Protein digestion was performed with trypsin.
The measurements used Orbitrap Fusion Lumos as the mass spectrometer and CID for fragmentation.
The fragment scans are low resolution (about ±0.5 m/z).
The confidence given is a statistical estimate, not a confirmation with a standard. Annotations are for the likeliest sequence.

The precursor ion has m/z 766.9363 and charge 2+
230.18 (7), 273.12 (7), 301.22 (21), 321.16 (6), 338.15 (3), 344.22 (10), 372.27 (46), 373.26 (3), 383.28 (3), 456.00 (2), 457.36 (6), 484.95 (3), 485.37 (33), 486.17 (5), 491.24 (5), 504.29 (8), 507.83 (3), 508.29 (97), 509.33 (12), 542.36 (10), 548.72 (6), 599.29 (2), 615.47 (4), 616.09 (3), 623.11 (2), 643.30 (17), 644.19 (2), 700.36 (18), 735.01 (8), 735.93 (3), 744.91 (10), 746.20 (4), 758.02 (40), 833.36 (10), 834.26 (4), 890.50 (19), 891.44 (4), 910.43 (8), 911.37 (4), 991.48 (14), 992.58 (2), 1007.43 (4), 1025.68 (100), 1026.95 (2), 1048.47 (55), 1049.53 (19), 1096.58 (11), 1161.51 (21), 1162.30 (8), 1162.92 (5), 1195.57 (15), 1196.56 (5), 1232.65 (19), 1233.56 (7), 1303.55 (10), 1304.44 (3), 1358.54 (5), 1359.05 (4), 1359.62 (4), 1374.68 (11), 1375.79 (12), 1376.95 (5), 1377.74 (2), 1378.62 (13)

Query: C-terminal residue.
It is arginine (R).

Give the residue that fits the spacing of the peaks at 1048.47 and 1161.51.
The gap is 113.04, which matches leucine or isoleucine (L/I), residue mass 113.08.

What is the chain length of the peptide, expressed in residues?
It has 13 residues.

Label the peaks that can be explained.
  338.15 y2 +YR
  508.29 y4 +AV
  623.11 y5 +D
  833.36 y7 +PI
  890.50 y8 +G
  991.48 y9 +T
  1048.47 y10 +G
  1161.51 y11 +I
  1232.65 y12 +A
  301.22 b1 +[TMT6plex]-A
  372.27 b2 +A
  485.37 b3 +I
  542.36 b4 +G
  643.30 b5 +T
  700.36 b6 +G
  910.43 b8 +PI
  1025.68 b9 +D
  1096.58 b10 +A
  1195.57 b11 +V
  1358.54 b12 +Y
  321.16 y2-17
  491.24 y4-17
  1007.43 b9-18
  273.12 a1
  344.22 a2
  457.36 a3
  615.47 a5
  758.02 p-18(2+)
  373.26 b2 13C
  509.33 y4 13C
  644.19 b5 13C
  834.26 y7 13C
  891.44 y8 13C
  911.37 b8 13C
  992.58 y9 13C
  1049.53 y10 13C
  1196.56 b11 13C
  1233.56 y12 13C

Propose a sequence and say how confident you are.
[TMT6plex]-AAIGTGPIDAVYR (near certain)

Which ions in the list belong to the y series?
y2, y4, y5, y7, y8, y9, y10, y11 and y12.

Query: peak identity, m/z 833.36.
m/z 833.36 represents y7, namely the last 7 residues (PIDAVYR), charge 1+.